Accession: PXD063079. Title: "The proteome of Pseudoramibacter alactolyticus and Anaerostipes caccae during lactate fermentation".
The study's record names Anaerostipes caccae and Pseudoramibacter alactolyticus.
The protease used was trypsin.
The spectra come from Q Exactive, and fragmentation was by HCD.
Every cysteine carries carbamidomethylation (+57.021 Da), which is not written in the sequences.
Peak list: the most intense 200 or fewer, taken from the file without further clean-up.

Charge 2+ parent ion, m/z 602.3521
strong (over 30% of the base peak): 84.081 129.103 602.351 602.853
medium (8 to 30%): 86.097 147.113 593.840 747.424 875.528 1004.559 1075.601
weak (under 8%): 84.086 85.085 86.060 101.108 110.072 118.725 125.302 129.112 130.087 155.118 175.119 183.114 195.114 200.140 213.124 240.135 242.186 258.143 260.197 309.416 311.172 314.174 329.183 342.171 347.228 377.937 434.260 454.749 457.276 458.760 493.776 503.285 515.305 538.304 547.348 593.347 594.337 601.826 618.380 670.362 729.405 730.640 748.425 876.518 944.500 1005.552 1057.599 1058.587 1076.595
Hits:
1. KAEKEALSSLK, probability 0.99
Error: +2.2 ppm | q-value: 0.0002 | Protein: ABC transporter, substrate-binding protein, family 3 (ANACAC_00234, B0M9L5) | Position in protein: 140-150 | Taxon: Anaerostipes caccae | Observed mass: 1202.690 Da | Order not fixed by the main ion series: none
Peak annotations: 84.081 = Imm-K-NH3, 85.085 = Imm-K-NH3 M+1, 86.097 = Imm-L/I, 101.108 = a1, 129.103 = y1-H2O, 130.087 = y1-NH3, 147.113 = y1, 183.114 = b2-NH3, 200.140 = b2, 240.135 = int EK-H2O, 242.186 = y2-H2O, 258.143 = int EK, 260.197 = y2, 311.172 = b3-H2O, 314.174 = int EAL, 329.183 = b3, 347.228 = y3, 434.260 = y4, 457.276 = b4, 493.776 = y9-H2O^2, 538.304 = y10^2, 547.348 = y5, 593.347 = p-H2O^2, 593.840 = p-NH3^2, 594.337 = p-NH3^2 M+1, 602.351 = p^2, 602.853 = p^2 M+1, 618.380 = y6, 729.405 = y7-H2O, 747.424 = y7, 748.425 = y7 M+1, 875.528 = y8, 944.500 = b9, 1004.559 = y9, 1057.599 = b10, 1058.587 = y10-NH3, 1075.601 = y10, 1076.595 = y10 M+1